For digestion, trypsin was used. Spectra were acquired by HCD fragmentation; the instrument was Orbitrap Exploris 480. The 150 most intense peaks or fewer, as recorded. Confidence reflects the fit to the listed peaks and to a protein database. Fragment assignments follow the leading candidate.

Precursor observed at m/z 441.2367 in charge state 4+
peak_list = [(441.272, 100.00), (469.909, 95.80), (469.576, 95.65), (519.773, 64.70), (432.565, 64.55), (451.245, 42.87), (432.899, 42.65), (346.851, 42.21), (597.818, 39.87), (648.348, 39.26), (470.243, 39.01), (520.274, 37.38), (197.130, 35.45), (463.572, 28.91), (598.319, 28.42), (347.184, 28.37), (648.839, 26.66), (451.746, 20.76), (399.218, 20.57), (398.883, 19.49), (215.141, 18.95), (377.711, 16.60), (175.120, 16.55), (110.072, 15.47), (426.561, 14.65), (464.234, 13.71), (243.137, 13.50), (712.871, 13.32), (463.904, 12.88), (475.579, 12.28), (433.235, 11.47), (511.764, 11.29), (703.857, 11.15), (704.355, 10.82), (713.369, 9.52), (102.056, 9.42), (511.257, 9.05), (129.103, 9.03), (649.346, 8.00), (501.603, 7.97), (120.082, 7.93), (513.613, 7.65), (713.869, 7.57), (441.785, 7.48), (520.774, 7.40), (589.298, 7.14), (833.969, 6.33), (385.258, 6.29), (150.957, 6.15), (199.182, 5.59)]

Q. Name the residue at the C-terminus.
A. The residue is arginine (R).

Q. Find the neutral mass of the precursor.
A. (m/z − 1.00728) × 4 = 1760.918 Da.

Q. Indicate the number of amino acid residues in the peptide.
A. A total of 15 residues.

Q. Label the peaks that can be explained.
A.
175.120 y1
377.711 y6++
451.245 y7++
519.773 y8++
346.851 y8+++
597.818 y10++
398.883 y10+++
648.348 y11++
432.565 y11+++
712.871 y12++
475.579 y12+++
511.257 y8-NH3++
589.298 y10-NH3++
703.857 y12-H2O++
197.130 a2
215.141 int(LE-CO)
243.137 int(LE)
102.056 E immonium
110.072 H immonium
120.082 F immonium
347.184 y8+++ M+1
399.218 y10+++ M+1
432.899 y11+++ M+1
433.235 y11+++ M+2
451.746 y7++ M+1
520.274 y8++ M+1
520.774 y8++ M+2
598.319 y10++ M+1
704.355 y12-H2O++ M+1
713.369 y12++ M+1
713.869 y12++ M+2

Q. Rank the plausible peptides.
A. {"(-17.03)-QLLETGVHFGHQTRR": "almost certain"}